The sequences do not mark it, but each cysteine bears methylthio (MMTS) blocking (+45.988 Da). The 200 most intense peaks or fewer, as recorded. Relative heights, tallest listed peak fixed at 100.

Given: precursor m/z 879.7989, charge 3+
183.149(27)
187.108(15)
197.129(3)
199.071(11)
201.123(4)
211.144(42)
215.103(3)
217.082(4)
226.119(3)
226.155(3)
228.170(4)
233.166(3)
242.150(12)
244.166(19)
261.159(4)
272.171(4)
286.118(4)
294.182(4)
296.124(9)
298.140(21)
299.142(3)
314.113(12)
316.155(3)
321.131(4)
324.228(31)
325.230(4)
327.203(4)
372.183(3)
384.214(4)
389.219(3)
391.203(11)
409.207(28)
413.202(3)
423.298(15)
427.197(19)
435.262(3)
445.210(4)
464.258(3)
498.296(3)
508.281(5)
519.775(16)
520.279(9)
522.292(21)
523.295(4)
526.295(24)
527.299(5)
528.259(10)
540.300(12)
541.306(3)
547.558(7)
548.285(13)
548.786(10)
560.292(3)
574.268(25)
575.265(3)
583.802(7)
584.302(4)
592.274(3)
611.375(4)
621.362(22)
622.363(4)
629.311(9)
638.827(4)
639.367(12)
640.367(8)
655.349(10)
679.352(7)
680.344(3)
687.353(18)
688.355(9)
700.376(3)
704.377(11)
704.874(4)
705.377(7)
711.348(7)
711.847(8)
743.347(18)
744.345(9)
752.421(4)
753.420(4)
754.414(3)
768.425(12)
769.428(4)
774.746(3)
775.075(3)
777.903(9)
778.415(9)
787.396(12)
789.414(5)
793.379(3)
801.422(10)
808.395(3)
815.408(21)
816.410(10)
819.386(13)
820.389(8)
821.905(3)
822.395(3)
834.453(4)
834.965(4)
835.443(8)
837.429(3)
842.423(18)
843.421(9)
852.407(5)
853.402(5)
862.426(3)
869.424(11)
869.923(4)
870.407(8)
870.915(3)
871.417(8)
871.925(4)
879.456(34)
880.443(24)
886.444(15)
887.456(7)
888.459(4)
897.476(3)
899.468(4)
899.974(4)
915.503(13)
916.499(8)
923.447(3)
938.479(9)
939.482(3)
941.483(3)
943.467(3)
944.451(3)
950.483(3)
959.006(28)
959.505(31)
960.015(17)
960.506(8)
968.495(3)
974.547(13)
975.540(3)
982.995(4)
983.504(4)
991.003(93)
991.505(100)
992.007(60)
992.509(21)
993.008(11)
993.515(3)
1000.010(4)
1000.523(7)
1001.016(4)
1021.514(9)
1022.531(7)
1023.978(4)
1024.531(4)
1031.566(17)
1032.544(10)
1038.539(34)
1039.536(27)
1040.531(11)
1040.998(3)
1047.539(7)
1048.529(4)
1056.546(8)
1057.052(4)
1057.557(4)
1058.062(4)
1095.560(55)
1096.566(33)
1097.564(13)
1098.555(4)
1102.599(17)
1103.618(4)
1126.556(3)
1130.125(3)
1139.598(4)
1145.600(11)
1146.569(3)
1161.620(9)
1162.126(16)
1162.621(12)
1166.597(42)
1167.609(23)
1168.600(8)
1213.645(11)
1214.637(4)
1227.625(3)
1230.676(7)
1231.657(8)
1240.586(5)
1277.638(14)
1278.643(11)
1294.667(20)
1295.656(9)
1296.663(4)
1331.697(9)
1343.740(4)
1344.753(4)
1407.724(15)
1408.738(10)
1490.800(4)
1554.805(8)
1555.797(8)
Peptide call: VSEPLLW[+15.9949]ELFLQAGPVVNTHM[+15.9949]PK
Probability correct: 70%
Alternatives: other 30%
Measured neutral mass: 2636.375 Da
Peaks accounted for:
| m/z | ion |
|---|---|
| 183.149 | internal PL-CO |
| 187.108 | b2 |
| 197.129 | internal PV |
| 199.071 | internal SE-H2O |
| 211.144 | internal PL |
| 217.082 | internal SE |
| 226.119 | internal AGP |
| 226.155 | y2-H2O |
| 233.166 | internal LF-CO |
| 242.150 | internal LQ |
| 244.166 | y2 |
| 261.159 | internal LF |
| 298.140 | b3-H2O |
| 299.142 | b3-H2O 13C |
| 316.155 | b3 |
| 324.228 | internal PLL |
| 325.230 | internal PLL 13C |
| 327.203 | y3-CH4SO |
| 372.183 | y6^2 |
| 389.219 | internal FLQ |
| 391.203 | y3 |
| 413.202 | b4 |
| 427.197 | internal LW[+15.9949]E-H2O |
| 445.210 | internal LW[+15.9949]E |
| 498.296 | a5 |
| 508.281 | b5-H2O |
| 519.775 | y9^2 |
| 520.279 | y9^2 13C |
| 526.295 | b5 |
| 527.299 | b5 13C |
| 528.259 | y4 |
| 548.285 | y10^2 |
| 548.786 | y10^2 13C |
| 583.802 | y11^2 |
| 584.302 | y11^2 13C |
| 592.274 | internal W[+15.9949]ELF |
| 611.375 | a6 |
| 621.362 | b6-H2O |
| 622.363 | b6-H2O 13C |
| 629.311 | y5 |
| 638.827 | y12-H2O^2 |
| 639.367 | b6 |
| 640.367 | b6 13C |
| 655.349 | internal PLLW[+15.9949]E |
| 679.352 | y6-CH4SO |
| 704.377 | y13^2 |
| 704.874 | y13^2 13C |
| 743.347 | y6 |
| 744.345 | y6 13C |
| 768.425 | internal PLLW[+15.9949]EL |
| 769.428 | internal PLLW[+15.9949]EL 13C |
| 774.746 | y20^3 |
| 775.075 | y20^3 13C |
| 777.903 | y14^2 |
| 778.415 | y7-CH4SO |
| 834.453 | y15^2 |
| 842.423 | y7 |
| 843.421 | y7 13C |
| 941.483 | y8 |
| 974.547 | y9-CH4SO |
| 991.003 | y17-H2O^2 |
| 991.505 | y17-H2O^2 13C |
| 992.007 | y17-H2O^2 13C2 |
| 992.509 | y17-H2O^2 13C3 |
| 1000.010 | y17^2 |
| 1021.514 | y9-NH3 |
| 1031.566 | y10-CH4SO |
| 1038.539 | y9 |
| 1039.536 | y9 13C |
| 1040.531 | y9 13C2 |
| 1047.539 | y18-H2O^2 |
| 1056.546 | y18^2 |
| 1057.052 | y18^2 13C |
| 1057.557 | y18^2 13C2 |
| 1058.062 | y18^2 13C3 |
| 1095.560 | y10 |
| 1096.566 | y10 13C |
| 1097.564 | y10 13C2 |
| 1102.599 | y11-CH4SO |
| 1161.620 | y20^2 |
| 1162.126 | y20^2 13C |
| 1162.621 | y20^2 13C2 |
| 1166.597 | y11 |
| 1167.609 | y11 13C |
| 1277.638 | y12-NH3 |
| 1278.643 | y12-NH3 13C |
| 1294.667 | y12 |
| 1343.740 | b11 |
| 1344.753 | b11 13C |
| 1407.724 | y13 |
| 1408.738 | y13 13C |
| 1554.805 | y14 |
| 1555.797 | y14 13C |

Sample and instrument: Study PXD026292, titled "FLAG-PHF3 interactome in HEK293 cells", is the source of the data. The sample was sourced from Homo sapiens. Recorded for this sample: strain: HEK293T; material: cells (anti-FLAG immunoprecipitate); treatment: empty vector control; time: 48 h after transfection; extract: glycine eluate, trypsin digest. Protease: trypsin. Instrument: Q Exactive; fragmentation: HCD.